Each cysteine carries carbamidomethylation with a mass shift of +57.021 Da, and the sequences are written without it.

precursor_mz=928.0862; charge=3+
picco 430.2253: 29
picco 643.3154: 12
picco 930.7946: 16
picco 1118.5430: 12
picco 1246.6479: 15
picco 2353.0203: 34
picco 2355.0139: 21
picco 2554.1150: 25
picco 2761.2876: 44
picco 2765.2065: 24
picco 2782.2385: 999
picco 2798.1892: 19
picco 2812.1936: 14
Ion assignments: 430.2253 [y(4)] | 1118.5430 [y(10)] | 1246.6479 [y(11)] | 2554.1150 [y(22)] | 2353.0203 [b(20)] | 2782.2385 [parent]
First choice: IDDPTDSKPEDWDKPEHIPDPDAK plus a sodium ion in place of a proton (+21.982 Da), site not determined
Confidence: toss-up
Lower-ranked matches: none

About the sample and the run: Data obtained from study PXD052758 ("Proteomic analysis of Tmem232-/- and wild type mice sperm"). Species sampled: Mus musculus. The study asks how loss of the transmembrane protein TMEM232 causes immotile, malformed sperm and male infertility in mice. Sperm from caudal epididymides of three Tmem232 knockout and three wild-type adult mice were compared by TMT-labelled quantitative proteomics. Experimental condition: material: sperm from caudal epididymis; time: 8 weeks old; multiplexed genotypes: Tmem232 knockout and wild type. Digested with trypsin. Source instrument: timsTOF Pro. Fragment m/z values are singly charged equivalents where a charge could be assigned, and as recorded otherwise.